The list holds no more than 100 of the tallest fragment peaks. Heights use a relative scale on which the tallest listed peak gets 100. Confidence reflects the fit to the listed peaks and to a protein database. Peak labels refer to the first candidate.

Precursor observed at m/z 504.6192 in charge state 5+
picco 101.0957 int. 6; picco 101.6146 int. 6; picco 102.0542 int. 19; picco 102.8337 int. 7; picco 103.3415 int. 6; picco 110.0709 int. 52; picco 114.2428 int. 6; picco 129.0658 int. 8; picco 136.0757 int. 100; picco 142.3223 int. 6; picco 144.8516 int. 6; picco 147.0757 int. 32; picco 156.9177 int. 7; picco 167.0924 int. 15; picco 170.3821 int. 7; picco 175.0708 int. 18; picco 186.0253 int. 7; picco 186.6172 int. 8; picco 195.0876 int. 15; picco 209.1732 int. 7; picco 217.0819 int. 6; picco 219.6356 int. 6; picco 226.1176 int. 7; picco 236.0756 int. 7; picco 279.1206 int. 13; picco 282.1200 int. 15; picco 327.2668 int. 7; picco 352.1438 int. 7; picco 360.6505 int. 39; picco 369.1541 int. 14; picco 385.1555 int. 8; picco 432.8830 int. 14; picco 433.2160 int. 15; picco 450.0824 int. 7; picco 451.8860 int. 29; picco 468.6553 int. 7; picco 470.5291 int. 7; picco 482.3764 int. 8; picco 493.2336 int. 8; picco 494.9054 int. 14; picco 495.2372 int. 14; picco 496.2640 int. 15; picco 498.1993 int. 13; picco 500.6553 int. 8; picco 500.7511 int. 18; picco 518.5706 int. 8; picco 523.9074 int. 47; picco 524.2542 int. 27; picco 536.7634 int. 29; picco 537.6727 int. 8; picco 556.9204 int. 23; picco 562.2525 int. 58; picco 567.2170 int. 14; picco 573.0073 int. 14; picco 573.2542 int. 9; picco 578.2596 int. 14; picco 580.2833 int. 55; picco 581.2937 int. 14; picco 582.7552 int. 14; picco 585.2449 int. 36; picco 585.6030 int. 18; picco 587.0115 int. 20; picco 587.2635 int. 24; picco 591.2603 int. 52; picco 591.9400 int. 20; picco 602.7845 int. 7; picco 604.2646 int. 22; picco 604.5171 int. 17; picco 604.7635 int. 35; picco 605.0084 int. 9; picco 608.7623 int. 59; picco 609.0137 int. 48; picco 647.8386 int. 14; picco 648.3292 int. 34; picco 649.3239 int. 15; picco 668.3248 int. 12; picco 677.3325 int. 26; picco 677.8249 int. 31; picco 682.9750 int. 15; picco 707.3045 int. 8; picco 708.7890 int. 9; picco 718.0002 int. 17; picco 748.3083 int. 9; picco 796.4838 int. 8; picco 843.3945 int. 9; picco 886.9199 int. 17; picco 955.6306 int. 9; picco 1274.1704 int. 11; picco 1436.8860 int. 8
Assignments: 496.26 [y(4)] | 536.76 [y(9)++] | 580.28 [y(10)++] | 432.88 [y(11)+++] | 677.33 [y(12)++] | 451.89 [y(12)+++] | 494.91 [y(13)+++] | 523.91 [y(14)+++] | 562.25 [y(15)+++] | 591.26 [y(16)+++] | 175.07 [b(2)] | 369.15 [b(4)] | 668.32 [y(12)-H2O++] | 567.22 [b(6)-H2O] | 147.08 [a(2)] | 282.12 [internal SGH] | 102.05 [imm(E)] | 110.07 [imm(H)] | 136.08 [imm(Y)] | 433.22 [y(11)+++ isotope] | 495.24 [y(13)+++ isotope]
Proposed sequence: SSGHSEYSDSEGHSGFSQ(deam)RPHSR (probable, 95%)
Explained intensity: 40%; Cleavages seen: 11 of 22; Protein match: Filaggrin-2 (FLG2, Q5D862); Neutral mass: 2518.060 Da

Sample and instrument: The sample was prepared from Homo sapiens. Digestion of the proteins employed trypsin. The method of fragmentation was HCD.